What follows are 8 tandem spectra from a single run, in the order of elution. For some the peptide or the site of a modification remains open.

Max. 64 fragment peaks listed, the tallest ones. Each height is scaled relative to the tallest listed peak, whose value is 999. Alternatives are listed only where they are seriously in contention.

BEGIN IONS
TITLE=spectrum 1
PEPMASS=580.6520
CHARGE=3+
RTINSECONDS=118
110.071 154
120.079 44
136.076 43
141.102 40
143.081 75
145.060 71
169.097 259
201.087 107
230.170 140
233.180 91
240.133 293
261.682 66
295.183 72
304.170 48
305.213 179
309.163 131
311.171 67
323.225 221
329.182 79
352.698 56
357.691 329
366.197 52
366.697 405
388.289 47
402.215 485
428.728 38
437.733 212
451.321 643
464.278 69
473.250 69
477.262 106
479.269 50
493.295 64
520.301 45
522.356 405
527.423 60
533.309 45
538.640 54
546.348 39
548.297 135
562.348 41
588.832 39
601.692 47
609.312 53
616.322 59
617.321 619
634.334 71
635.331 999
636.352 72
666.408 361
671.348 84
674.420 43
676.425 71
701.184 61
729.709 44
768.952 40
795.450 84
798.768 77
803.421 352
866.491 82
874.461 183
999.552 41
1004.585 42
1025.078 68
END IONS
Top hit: [TMTpro]-GDASPAAAESGAK[TMTpro]
ID confidence: secure, 99%
Peak identities: 451.321 = y1, 522.356 = y2, 261.682 = y2²⁺, 666.408 = y4, 795.450 = y5, 866.491 = y6, 477.262 = b2, 548.297 = b3, 635.331 = b4, 803.421 = b6, 874.461 = b7, 562.348 = y3-NH3, 617.321 = b4-H2O, 520.301 = a3, 141.102 = int PA-CO, 143.081 = int AA, 145.060 = int SG, 169.097 = int PA, 201.087 = int AE, 240.133 = int PAA, 311.171 = int PAAA, 305.213 = intact tag

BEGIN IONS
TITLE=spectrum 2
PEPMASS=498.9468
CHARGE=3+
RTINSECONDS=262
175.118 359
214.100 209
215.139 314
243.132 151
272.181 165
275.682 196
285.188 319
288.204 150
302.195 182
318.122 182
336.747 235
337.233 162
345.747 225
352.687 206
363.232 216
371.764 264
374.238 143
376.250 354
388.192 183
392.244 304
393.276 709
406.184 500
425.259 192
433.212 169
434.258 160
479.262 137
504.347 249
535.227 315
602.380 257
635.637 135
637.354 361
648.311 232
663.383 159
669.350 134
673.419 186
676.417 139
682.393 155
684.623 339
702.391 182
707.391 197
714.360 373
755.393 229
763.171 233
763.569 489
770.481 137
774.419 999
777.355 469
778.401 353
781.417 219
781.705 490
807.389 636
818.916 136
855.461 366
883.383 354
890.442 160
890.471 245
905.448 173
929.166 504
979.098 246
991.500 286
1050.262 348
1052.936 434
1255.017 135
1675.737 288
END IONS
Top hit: AK[TMTpro]TLEIEAC[Carbamidomethyl]R
ID confidence: secure, 99%
Peak identities: 175.118 = y1, 406.184 = y3, 535.227 = y4, 648.311 = y5, 777.355 = y6, 890.442 = y7, 991.500 = y8, 504.347 = b2, 318.122 = y2-NH3

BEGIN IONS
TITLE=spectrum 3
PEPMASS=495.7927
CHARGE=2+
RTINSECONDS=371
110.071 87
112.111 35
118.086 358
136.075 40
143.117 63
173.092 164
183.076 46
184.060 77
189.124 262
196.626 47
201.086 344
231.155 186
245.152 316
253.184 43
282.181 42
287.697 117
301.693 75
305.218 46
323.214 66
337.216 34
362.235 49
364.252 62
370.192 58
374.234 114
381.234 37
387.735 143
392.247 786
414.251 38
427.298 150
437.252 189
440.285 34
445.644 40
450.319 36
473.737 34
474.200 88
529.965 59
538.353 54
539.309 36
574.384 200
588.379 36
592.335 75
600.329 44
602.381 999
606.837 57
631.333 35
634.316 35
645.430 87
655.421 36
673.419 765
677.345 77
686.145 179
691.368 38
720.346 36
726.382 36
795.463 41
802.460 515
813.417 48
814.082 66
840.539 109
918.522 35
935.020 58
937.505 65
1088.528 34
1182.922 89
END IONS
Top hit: [TMTpro]-SPIAEAV
ID confidence: probable, 95%
Peak identities: 118.086 = y1, 189.124 = y2, 392.247 = b1, 602.381 = b3, 673.419 = b4, 802.460 = b5, 364.252 = a1, 574.384 = a3, 173.092 = int AE-CO, 183.076 = int AE-H2O, 201.086 = int AE, 282.181 = int PIA

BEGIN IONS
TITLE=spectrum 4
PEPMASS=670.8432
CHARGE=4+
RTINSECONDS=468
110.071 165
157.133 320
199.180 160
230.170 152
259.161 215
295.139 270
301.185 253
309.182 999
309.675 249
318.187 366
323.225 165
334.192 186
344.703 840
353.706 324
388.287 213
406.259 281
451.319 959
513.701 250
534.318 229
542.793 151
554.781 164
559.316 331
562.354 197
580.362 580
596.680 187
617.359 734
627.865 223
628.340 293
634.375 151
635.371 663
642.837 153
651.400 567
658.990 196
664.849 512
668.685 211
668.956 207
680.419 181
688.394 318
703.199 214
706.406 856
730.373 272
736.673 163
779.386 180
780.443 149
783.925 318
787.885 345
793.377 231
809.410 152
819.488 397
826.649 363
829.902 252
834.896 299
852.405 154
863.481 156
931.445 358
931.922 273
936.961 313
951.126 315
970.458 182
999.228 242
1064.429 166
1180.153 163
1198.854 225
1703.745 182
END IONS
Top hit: unknown

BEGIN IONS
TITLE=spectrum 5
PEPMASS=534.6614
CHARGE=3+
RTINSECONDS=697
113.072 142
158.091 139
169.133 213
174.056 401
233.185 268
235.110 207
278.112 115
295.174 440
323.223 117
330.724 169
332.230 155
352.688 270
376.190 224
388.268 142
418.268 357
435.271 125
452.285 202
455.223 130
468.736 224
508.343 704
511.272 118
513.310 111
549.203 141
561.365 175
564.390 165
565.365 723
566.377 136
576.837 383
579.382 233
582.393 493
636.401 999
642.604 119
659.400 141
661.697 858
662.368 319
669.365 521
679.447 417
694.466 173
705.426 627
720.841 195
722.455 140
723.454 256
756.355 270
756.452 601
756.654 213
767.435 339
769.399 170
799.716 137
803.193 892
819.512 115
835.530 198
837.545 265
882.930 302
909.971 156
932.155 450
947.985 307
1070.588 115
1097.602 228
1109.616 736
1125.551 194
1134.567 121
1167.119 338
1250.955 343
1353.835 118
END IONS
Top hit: [TMTpro]-FLRLMGAGK[TMTpro] selected as M+1
ID confidence: probable, 90%
Peak identities: 508.343 = y2, 579.382 = y3, 636.401 = y4, 767.435 = y5, 452.285 = b1, 565.365 = b2, 561.365 = y3-H2O

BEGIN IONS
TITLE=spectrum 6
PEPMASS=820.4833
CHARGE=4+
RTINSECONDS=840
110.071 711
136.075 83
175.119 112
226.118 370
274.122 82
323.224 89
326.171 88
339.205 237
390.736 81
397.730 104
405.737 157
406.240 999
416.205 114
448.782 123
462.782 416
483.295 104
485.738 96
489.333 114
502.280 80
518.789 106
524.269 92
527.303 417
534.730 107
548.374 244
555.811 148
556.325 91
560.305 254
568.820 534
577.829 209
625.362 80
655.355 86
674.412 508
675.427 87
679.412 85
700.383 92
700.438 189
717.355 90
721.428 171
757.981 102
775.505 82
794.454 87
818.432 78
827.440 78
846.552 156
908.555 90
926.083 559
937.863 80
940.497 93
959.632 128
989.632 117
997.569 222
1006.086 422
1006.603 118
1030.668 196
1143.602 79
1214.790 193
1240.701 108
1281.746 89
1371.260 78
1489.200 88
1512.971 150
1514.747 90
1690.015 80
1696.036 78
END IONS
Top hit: [TMTpro]-IAANHLETLC[Carbamidomethyl]PQIINAALALAARPK[TMTpro] selected as M+1
ID confidence: secure, 99%
Peak identities: 548.374 = y2, 775.505 = y4, 846.552 = y5, 959.632 = y6, 1030.668 = y7, 1214.790 = y9, 700.438 = y11²⁺, 1512.971 = y12, 926.083 = y15²⁺, 1006.086 = y16²⁺, 489.333 = b2, 674.412 = b4, 406.240 = b5²⁺, 462.782 = b6²⁺, 527.303 = b7²⁺, 577.829 = b8²⁺, 997.569 = y16-NH3²⁺, 794.454 = b5-NH3, 397.730 = b5-NH3²⁺, 518.789 = b7-NH3²⁺, 568.820 = b8-H2O²⁺, 625.362 = b9-H2O²⁺, 818.432 = b12-NH3²⁺, 226.118 = int PQ, 274.122 = int LC[Carbamidomethyl], 110.071 = H immonium

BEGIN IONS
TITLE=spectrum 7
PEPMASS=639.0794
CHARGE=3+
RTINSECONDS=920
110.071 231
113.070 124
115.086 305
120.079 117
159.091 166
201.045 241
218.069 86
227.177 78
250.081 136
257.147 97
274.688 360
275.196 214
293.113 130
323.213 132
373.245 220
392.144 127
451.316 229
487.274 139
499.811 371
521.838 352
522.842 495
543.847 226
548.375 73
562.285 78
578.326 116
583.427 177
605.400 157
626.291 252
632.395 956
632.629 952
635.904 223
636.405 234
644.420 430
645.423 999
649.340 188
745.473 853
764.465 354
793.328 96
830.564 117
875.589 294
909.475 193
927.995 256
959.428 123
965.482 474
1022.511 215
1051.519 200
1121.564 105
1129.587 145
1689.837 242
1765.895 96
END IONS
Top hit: unidentified

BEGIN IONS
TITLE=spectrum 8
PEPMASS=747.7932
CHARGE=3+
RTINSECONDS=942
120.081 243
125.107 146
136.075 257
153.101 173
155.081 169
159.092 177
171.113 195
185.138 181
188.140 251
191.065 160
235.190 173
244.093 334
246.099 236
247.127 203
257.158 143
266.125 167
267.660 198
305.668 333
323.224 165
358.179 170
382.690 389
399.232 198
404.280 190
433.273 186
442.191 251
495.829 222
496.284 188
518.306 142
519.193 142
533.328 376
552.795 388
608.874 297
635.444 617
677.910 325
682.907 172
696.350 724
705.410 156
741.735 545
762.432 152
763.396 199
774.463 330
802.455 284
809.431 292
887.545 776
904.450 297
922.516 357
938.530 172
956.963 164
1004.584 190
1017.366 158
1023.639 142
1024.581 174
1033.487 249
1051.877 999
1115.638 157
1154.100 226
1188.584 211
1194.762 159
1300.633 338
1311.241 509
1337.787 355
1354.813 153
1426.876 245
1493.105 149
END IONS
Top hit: unknown

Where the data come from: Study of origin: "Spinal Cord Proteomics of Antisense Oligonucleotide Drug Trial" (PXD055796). Biological source: Homo sapiens. Experimental condition: run type: fraction series; material: spinal cord tissue; extract: high-pH reversed-phase peptide fraction; fraction: 55. Peptides were produced with trypsin as the protease. Setup: Orbitrap Astral, HCD.